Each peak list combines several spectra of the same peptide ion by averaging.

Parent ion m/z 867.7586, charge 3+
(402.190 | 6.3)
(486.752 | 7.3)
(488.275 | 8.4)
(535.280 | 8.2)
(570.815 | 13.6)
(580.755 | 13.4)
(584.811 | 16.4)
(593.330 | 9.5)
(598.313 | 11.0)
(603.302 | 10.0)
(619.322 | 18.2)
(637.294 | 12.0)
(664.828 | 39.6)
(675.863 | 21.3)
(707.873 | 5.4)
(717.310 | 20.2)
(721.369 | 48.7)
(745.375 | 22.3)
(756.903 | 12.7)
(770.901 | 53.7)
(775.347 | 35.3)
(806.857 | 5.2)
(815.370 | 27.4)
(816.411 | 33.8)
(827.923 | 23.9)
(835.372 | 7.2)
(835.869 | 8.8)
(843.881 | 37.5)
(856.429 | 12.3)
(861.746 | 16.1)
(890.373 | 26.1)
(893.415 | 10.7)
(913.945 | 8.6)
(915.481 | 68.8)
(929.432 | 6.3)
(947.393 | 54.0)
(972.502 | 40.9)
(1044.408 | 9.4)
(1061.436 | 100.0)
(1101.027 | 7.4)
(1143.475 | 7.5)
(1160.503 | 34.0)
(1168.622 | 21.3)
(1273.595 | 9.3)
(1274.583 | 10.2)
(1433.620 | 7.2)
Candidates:
1. DTGKPVFAVGPVC(+57.02)LVNGDGDDALER, probability 0.99
Chemical formula: C111H177N31O39S | Monoisotopic mass: 2600.2541 Da | Residues whose order the peaks leave open: D1-K4, P5-V6, G19-D20, A22-R25
Ion assignments:
(402.190 | 6.3) = b4
(486.752 | 7.3) = b10^2+
(488.275 | 8.4) = y4
(535.280 | 8.2) = b11^2+
(570.815 | 13.6) = unassigned
(580.755 | 13.4) = y11^2+
(584.811 | 16.4) = b12^2+
(593.330 | 9.5) = unassigned
(598.313 | 11.0) = b6
(603.302 | 10.0) = y5
(619.322 | 18.2) = unassigned
(637.294 | 12.0) = y12^2+
(664.828 | 39.6) = b13^2+
(675.863 | 21.3) = unassigned
(707.873 | 5.4) = unassigned
(717.310 | 20.2) = y13^2+
(721.369 | 48.7) = b14^2+
(745.375 | 22.3) = b7
(756.903 | 12.7) = unassigned
(770.901 | 53.7) = b15^2+
(775.347 | 35.3) = y7
(806.857 | 5.2) = y15-NH3^2+
(815.370 | 27.4) = y15^2+
(816.411 | 33.8) = b8
(827.923 | 23.9) = b16^2+
(835.372 | 7.2) = y16-NH3^2+
(835.869 | 8.8) = y16-NH3^2+ iso1
(843.881 | 37.5) = y16^2+
(856.429 | 12.3) = b17^2+
(861.746 | 16.1) = precursor-H2O^3+
(890.373 | 26.1) = y8
(893.415 | 10.7) = y17^2+
(913.945 | 8.6) = b18^2+
(915.481 | 68.8) = b9
(929.432 | 6.3) = unassigned
(947.393 | 54.0) = y9
(972.502 | 40.9) = b10
(1044.408 | 9.4) = y10-NH3
(1061.436 | 100.0) = y10
(1101.027 | 7.4) = unassigned
(1143.475 | 7.5) = y11-NH3
(1160.503 | 34.0) = y11
(1168.622 | 21.3) = b12
(1273.595 | 9.3) = y12
(1274.583 | 10.2) = y12 iso1
(1433.620 | 7.2) = y13

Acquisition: Material from Zea mays was analysed. Acquired with CID fragmentation.